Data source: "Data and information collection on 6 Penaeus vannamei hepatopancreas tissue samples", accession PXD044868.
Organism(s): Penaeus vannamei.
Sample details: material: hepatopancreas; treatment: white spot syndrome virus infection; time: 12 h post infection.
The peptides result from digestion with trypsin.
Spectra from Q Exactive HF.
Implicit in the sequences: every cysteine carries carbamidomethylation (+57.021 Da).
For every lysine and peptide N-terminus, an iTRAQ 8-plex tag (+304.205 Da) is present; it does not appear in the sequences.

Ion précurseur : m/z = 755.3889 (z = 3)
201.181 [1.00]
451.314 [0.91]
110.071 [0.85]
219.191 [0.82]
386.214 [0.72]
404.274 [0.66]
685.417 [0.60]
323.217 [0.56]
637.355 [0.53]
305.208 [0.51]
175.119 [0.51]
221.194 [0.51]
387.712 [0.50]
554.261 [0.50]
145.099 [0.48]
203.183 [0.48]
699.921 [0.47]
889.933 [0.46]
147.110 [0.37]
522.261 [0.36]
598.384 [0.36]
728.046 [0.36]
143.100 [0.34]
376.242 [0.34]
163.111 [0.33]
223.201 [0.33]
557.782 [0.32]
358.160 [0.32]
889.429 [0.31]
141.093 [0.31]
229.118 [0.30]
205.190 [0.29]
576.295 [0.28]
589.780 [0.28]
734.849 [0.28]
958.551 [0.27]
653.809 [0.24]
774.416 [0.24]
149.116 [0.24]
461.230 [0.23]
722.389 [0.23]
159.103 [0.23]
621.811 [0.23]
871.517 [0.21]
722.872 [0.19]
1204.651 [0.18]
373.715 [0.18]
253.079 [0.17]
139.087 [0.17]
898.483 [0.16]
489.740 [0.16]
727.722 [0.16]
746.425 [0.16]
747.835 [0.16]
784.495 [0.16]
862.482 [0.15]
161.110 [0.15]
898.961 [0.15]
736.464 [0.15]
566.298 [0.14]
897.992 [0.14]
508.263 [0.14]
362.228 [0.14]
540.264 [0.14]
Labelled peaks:
y1+ +K: 451.314
y2+ +F: 598.384
y3+ +S: 685.417
y5+ +SV: 871.517
y6+ +S: 958.551
b3+ +AFN: 637.355
b4+ +H: 774.416
b4++: 387.712
b5++ +M[Oxidation]: 461.230
b6++ +G: 489.740
b7++ +E: 554.261
b8++ +A: 589.780
b9++ +Q: 653.809
a4+: 746.425
imm H: 110.071
Best match: AFNHM[Oxidation]GEAQSSVSFK
Assignment confidence: very high, 99%
Modifications: oxidation on M5; Molecular formula: C85[13C]14H154N26[15N]2O30S; Calculated monoisotopic mass: 2263.1517 Da; Explained intensity: 28%; Bond coverage: 11 of 14; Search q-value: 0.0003; Source protein: I-connectin (C7M84_016129, A0A3R7NSY1); Residues: 2245-2259; Taxon: Penaeus vannamei; Order not fixed by the main ion series: A1-N3, S11-V12